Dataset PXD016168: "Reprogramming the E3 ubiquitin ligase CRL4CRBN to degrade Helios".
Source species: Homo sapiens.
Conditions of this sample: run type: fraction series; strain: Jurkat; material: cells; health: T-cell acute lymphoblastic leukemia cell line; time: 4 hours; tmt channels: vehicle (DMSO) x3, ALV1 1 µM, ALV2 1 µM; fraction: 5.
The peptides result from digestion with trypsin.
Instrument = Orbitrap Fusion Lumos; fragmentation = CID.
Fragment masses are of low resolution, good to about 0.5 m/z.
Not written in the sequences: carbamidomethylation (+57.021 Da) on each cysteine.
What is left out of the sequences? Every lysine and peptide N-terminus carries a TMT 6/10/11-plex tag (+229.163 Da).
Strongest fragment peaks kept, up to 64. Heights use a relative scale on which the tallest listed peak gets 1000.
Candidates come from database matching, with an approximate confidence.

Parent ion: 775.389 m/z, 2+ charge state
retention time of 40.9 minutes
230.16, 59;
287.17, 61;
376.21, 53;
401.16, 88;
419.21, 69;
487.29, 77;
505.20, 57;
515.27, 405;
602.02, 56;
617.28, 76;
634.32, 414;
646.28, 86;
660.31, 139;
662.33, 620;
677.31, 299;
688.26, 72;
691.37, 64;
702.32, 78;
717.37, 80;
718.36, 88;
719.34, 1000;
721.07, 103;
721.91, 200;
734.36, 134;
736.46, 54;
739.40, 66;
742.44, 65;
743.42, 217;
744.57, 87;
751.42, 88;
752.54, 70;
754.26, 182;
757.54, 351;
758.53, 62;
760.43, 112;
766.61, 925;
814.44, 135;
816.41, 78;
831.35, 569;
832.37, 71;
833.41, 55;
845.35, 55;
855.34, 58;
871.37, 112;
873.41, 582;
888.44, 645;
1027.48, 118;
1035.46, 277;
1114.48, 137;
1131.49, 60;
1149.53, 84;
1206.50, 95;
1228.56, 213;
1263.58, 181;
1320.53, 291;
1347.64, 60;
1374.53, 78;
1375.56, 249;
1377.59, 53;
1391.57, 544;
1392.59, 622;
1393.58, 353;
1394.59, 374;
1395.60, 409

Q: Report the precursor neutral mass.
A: The expression (m/z − 1.00728) × 2 evaluates to 1548.763 Da.

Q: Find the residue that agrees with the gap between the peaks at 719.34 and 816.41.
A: It works out to 97.07, which fits proline (P) (residue mass 97.05).

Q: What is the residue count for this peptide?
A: 14 residues long.

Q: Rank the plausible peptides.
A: {"GGGNFGPGPGSNFR": 0.99}

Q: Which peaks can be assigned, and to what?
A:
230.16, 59 ?;
287.17, 61 b1;
376.21, 53 ?;
401.16, 88 b3;
419.21, 69 y3-NH3;
487.29, 77 a4;
505.20, 57 y4-H2O;
515.27, 405 b4;
602.02, 56 ?;
617.28, 76 ?;
634.32, 414 a5;
646.28, 86 ?;
660.31, 139 y6-NH3;
662.33, 620 b5;
677.31, 299 y6;
688.26, 72 ?;
691.37, 64 a6;
702.32, 78 b6-NH3;
717.37, 80 y7-NH3;
718.36, 88 ?;
719.34, 1000 b6;
721.07, 103 ?;
721.91, 200 ?;
734.36, 134 y7;
736.46, 54 ?;
739.40, 66 ?;
742.44, 65 ?;
743.42, 217 ?;
744.57, 87 ?;
751.42, 88 ?;
752.54, 70 ?;
754.26, 182 ?;
757.54, 351 ?;
758.53, 62 ?;
760.43, 112 ?;
766.61, 925 p-H2O(2+);
814.44, 135 y8-NH3;
816.41, 78 b7;
831.35, 569 y8;
832.37, 71 y8 iso1;
833.41, 55 ?;
845.35, 55 a8;
855.34, 58 b8-H2O;
871.37, 112 y9-NH3;
873.41, 582 b8;
888.44, 645 y9;
1027.48, 118 b10;
1035.46, 277 y10;
1114.48, 137 b11;
1131.49, 60 y11-H2O;
1149.53, 84 y11;
1206.50, 95 y12;
1228.56, 213 b12;
1263.58, 181 y13;
1320.53, 291 ?;
1347.64, 60 a13;
1374.53, 78 ?;
1375.56, 249 b13;
1377.59, 53 ?;
1391.57, 544 ?;
1392.59, 622 ?;
1393.58, 353 ?;
1394.59, 374 ?;
1395.60, 409 ?

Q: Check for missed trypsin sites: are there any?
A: No missed sites.

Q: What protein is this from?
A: Heterogeneous nuclear ribonucleoproteins A2/B1 (HNRNPA2B1, P22626), residues 215 to 228.